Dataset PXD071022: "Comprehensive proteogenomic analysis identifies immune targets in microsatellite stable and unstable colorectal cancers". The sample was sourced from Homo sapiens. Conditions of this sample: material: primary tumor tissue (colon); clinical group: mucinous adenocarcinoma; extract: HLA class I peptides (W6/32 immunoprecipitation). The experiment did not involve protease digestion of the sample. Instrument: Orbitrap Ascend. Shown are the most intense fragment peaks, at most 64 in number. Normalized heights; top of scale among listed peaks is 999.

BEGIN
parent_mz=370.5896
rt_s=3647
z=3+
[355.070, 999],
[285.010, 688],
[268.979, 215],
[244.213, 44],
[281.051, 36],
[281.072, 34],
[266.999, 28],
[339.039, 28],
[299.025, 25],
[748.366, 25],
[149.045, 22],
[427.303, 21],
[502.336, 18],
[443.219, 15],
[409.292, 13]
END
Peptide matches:
1. RPIKILTRL [toss-up, 60%]
Observed mass: 1108.747 Da
Peak assignments: 502.34 y4